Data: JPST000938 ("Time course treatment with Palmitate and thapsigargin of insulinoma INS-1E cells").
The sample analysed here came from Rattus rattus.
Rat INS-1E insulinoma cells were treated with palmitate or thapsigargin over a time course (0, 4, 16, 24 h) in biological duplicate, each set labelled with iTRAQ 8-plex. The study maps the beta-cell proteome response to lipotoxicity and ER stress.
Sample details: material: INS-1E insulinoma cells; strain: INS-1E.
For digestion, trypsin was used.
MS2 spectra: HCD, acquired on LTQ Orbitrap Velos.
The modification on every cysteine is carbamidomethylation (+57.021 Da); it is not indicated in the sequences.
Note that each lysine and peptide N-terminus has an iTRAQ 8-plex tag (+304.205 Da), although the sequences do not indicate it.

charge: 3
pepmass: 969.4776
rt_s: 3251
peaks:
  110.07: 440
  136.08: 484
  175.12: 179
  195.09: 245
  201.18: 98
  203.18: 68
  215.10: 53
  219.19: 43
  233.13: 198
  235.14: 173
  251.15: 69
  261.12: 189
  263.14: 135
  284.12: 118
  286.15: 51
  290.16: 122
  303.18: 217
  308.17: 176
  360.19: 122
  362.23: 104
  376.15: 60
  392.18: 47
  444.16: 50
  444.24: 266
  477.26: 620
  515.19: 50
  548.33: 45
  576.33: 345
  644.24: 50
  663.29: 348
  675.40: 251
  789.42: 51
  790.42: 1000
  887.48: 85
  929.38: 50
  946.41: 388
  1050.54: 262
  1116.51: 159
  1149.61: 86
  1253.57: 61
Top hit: GDVVDPYVYVEIHGIPADCAEQR (confidence 99%)
Mods: only the fixed ones | Calculated monoisotopic mass: 2905.4223 Da | Precursor error: -3.9 ppm | Cleavages seen: 14 of 22 | Neutral mass: 2905.411 Da | Residues whose order the peaks leave open: Y9-I12, G14-I15, P16-D18, C19-E21
Identified fragments: {"imm(H)": 110.07, "imm(Y)": 136.08, "y1": 175.12, "int HG": 195.09, "int DV": 215.10, "int PY-CO": 233.13, "int YV-CO": 235.14, "int IH": 251.15, "int PY": 261.12, "int YV": 263.14, "int PAD": 284.12, "y2-NH3": 286.15, "y2": 303.18, "int IHG": 308.17, "int PYV": 360.19, "b1": 362.23, "int DPY": 376.15, "int YVE": 392.18, "int PADC": 444.16, "b2": 477.26, "int PADCA": 515.19, "a3": 548.33, "b3": 576.33, "int PADCAE": 644.24, "y5": 663.29, "b4": 675.40, "b5": 790.42, "b6": 887.48, "y8-NH3": 929.38, "y8": 946.41, "b7": 1050.54, "y10": 1116.51, "b8": 1149.61, "y11": 1253.57}